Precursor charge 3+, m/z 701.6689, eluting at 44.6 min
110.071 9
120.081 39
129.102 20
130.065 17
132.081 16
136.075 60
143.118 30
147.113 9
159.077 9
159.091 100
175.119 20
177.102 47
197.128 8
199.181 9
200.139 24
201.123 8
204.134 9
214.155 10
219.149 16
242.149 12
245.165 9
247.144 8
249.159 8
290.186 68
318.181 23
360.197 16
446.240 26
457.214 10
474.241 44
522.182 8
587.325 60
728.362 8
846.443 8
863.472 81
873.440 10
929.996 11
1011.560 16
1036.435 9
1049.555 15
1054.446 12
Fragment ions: 175.119 y1 +R | 360.197 y3 +GQ | 474.241 y4 +N | 587.325 y5 +I | 863.472 y7 +YL | 1049.555 y8 +W | 318.181 b2 +[Carbamidomethyl]-FI | 446.240 b3 +Q | 1054.446 b8 | 457.214 y4-17 | 846.443 y7-17 | 1036.435 b8-18 | 177.102 a1 | 290.186 a2 | 214.155 IQ-28 internal | 242.149 IQ internal | 522.182 QYDD internal | 120.081 imm F | 136.075 imm Y | 159.091 imm W
Interpretation: [Carbamidomethyl]-FIQYDDNTWYLINGQR [70%]; or other [30%]

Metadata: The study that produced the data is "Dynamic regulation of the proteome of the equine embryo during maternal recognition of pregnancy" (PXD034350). Sample source (organism): Equus caballus. Proteins were proteolysed with trypsin. Recorded with HCD fragmentation (instrument: Q Exactive HF).